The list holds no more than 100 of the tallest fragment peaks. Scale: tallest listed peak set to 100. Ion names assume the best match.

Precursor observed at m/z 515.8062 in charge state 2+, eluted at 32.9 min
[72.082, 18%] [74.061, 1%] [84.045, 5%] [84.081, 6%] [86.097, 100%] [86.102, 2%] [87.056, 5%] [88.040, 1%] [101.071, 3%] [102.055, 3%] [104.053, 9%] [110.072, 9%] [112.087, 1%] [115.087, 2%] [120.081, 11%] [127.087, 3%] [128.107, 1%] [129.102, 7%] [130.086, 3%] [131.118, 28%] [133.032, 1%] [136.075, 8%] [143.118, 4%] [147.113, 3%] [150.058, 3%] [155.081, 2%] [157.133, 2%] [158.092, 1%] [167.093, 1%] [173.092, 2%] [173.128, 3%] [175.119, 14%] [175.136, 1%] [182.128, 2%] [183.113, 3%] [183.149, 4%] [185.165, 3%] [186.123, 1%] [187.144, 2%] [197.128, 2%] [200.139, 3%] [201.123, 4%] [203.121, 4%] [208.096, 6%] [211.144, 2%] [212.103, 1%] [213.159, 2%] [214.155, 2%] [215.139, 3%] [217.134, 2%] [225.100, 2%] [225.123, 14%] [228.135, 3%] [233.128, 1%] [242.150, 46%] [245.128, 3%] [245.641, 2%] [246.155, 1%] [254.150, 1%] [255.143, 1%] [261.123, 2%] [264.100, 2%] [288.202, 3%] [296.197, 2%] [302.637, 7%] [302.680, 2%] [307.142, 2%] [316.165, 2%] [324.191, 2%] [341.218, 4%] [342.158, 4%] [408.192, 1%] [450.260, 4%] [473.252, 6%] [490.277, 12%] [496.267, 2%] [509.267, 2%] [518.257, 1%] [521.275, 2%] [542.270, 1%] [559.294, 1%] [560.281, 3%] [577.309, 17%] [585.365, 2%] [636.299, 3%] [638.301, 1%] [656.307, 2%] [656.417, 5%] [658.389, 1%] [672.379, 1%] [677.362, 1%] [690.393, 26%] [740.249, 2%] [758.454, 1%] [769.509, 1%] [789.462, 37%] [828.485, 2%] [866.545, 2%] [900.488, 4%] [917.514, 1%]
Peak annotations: Imm-L/I = 86.097 | b2 = 242.150 | y7 = 789.462 | y6 = 690.393 | Imm-V = 72.082 | y5 = 577.309 | y1 = 175.119 | b2-NH3 = 225.123 | y4 = 490.277 | Imm-F = 120.081 | y4-NH3 = 473.252 | Imm-Q-NH3 = 84.045 | y8-H2O²⁺ = 450.260 | b3 = 341.218 | y8-NH3 = 900.488 | int(LS) = 201.123 | int(VL-CO) = 185.165 | int(QV) = 228.135 | Imm-Q = 101.071 | y5-NH3 = 560.281 | int(QV-CO) = 200.139 | int(PF) = 245.128 | int(LS-H2O) = 183.113 | int(LS-CO) = 173.128 | a2 = 214.155 | int(VL) = 213.159 | int(PFA) = 316.165 | b3-NH3 = 324.191 | int(PF-CO) = 217.134 | y4²⁺ = 245.641 | Imm-R-NH3 = 112.087 | y1-NH3 = 158.092 | y2 = 246.155 | y6-H2O = 672.379 | y8 = 917.514 | y5-H2O = 559.294
Best match: LQVLSPFAR
Probability correct: 99%
Next best: none
Calculated mass: 1029.5971 Da
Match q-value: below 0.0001
Source protein: Aconitate hydratase, mitochondrial (EmuJ_000158800, A0A087VZY6)
Species: Echinococcus multilocularis
Precursor neutral mass: 1029.598 Da
Residues whose order the peaks leave open: P6-F7

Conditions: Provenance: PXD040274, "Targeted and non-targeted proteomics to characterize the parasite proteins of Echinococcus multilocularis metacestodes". The sample under study is from Echinococcus multilocularis. The study characterises the proteome of in vitro grown Echinococcus multilocularis metacestodes, comparing vesicle tissue, vesicle fluid and conditioned culture medium, plus vesicle fluid from infected mice, and uses targeted proteomics to follow uptake of HA-tagged antigen B subunits. Experimental condition: material: metacestode vesicle tissue; method: nanoLC C18, Q Exactive, data-dependent label-free. Proteins were cut into peptides with trypsin. The experiment used HCD for fragmentation.